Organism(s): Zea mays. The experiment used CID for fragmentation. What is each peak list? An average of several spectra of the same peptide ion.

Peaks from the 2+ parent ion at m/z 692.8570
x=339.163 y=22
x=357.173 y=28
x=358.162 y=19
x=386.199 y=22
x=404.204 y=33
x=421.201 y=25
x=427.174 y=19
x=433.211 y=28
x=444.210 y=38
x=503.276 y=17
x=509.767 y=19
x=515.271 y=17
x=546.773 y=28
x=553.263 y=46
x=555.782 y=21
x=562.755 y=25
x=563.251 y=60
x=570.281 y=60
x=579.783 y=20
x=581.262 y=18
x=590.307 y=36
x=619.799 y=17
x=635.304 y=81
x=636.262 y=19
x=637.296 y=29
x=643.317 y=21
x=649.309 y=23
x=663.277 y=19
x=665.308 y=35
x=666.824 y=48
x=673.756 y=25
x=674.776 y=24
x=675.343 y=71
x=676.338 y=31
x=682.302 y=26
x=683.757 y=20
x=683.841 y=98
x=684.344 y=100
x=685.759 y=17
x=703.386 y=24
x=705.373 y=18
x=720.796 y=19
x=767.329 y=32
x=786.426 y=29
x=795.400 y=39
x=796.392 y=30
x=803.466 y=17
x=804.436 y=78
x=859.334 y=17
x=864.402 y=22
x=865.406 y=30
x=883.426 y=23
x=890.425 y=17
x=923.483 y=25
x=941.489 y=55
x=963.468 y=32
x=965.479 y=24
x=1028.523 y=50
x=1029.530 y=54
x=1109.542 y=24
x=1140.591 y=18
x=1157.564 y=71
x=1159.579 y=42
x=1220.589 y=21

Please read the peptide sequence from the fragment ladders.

A precursor at m/z 692.8570 with charge 2+ means a neutral mass of 1383.699 Da.

The y series goes from the C-terminus, and its starting value is water plus a proton (19.018):
y(n) 404.204: +385.186 = an unresolved gap
y(n) 503.276: +99.072 = V
y(n) 590.307: +87.031 = S
y(n) 703.386: +113.079 = L/I
y(n) 804.436: +101.050 = T
y(n) 941.489: +137.053 = H
y(n) 1028.523: +87.034 = S
y(n) 1157.564: +129.041 = E
Last y ion to MH+: 227.14 = perhaps A + R, or L/I + N, or Q + V (order unknown)

Here is the b series, read from the N-terminus and starting from a proton (1.007):
b(n) 357.173: +356.166 = an unresolved gap
b(n) 444.210: +87.037 = S
b(n) 581.262: +137.052 = H
b(n) 682.302: +101.040 = T
b(n) 795.400: +113.098 = L/I
b(n) 1109.542: +314.142 = perhaps Q + W (order unknown)
The gap from the last b ion to the whole peptide (MH+, less water) is 257.15, which corresponds to perhaps E + K, or R + T (order unknown)

Between the cleavages of b 1109.542 and y 404.204, by the precursor mass: 128.03 = Q

From these steps alone: [227.14]ESHTLSVQ[257.15]. L is written for L/I.

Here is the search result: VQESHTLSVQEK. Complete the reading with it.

227.14 Da is VQ, whose residues add up to 227.127.
257.15 Da is EK, whose residues add up to 257.138.
Whole peptide: calculated 1383.699 Da, measured 1383.699.

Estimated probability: 99%
Peak identities:
684.34  precursor-NH3 2+
683.84  precursor-H2O 2+
804.44  y7
1157.56  y10
570.28  y10-H2O 2+
563.25  b5-H2O
941.49  y8
1029.53  y9 isotope
1028.52  y9
553.26  a5
795.40  b7
444.21  b4
590.31  y5
404.20  y3
963.47  b9-H2O
796.39  b7 isotope
865.41  b8-NH3
786.43  y7-H2O
357.17  b3
546.77  b10-NH3 2+
682.30  b6
923.48  y8-H2O
703.39  y6
1109.54  b10
386.20  y3-H2O
339.16  b3-H2O
864.40  b8-H2O
1220.59  b11-H2O
643.32  y11 2+
427.17  b4-NH3
581.26  b5
503.28  y4
619.80  b11 2+